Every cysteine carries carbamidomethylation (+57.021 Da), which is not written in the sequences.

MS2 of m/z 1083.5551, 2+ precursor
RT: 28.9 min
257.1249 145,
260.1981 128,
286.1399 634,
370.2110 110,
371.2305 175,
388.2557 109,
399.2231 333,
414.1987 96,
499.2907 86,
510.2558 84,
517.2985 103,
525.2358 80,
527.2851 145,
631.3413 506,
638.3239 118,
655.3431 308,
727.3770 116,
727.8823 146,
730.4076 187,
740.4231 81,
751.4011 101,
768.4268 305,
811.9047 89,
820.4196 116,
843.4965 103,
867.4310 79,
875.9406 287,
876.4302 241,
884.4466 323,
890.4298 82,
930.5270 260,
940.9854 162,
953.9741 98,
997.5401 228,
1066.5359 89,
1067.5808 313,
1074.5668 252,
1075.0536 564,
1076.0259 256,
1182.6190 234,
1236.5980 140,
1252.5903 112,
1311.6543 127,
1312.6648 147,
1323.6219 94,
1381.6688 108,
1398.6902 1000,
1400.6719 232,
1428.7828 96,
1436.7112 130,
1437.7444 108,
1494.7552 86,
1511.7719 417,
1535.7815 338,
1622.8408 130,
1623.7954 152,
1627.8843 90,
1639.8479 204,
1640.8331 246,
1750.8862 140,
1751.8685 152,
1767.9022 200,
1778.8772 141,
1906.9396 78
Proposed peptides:
  GDLIQQISEDHSLVNEQIK (prob. 99%)
Mods: none; Chemical formula: C92H152N26O34; Precursor mass error: -0.4 ppm; Share of listed intensity explained: 79%; Bonds covered: 16 of 18; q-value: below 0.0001; Source protein: Serine/threonine protein phosphatase, 2C family (MXAN_5349, Q1D1H4); Taxon: Myxococcus xanthus; Measured neutral mass: 2165.096 Da; Order taken from the database: G1-D2, I18-K19
Assigned peaks: 260.1981 (y2 +IK); 388.2557 (y3 +Q); 517.2985 (y4 +E); 631.3413 (y5 +N); 730.4076 (y6 +V); 843.4965 (y7 +L); 930.5270 (y8 +S); 1067.5808 (y9 +H); 1182.6190 (y10 +D); 1311.6543 (y11 +E); 1398.6902 (y12 +S); 1511.7719 (y13 +I); 1639.8479 (y14 +Q); 820.4196 (y14++); 1767.9022 (y15 +Q); 884.4466 (y15++); 940.9854 (y16++ +I); 997.5401 (y17++ +L); 286.1399 (b3 +GDL); 399.2231 (b4 +I); 527.2851 (b5 +Q); 655.3431 (b6 +Q); 768.4268 (b7 +I); 1236.5980 (b11); 1323.6219 (b12 +S); 1436.7112 (b13 +L); 1535.7815 (b14 +V); 1778.8772 (b16 +NE); 1906.9396 (b17 +Q); 953.9741 (b17++); 371.2305 (y3-NH3); 499.2907 (y4-H2O); 1381.6688 (y12-NH3); 1494.7552 (y13-NH3); 811.9047 (y14-NH3++); 1750.8862 (y15-NH3); 875.9406 (y15-NH3++); 510.2558 (b5-NH3); 638.3239 (b6-NH3); 751.4011 (b7-NH3); 1074.5668 (parent-H2O++); 1075.0536 (parent-NH3++); 257.1249 (internal QQ); 370.2110 (internal IQQ); 1312.6648 (y11 M+1)

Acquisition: Sampled organism(s): Myxococcus xanthus DK 1622. The protease used was trypsin. Which instrument and fragmentation? Orbitrap Exploris 480 and HCD.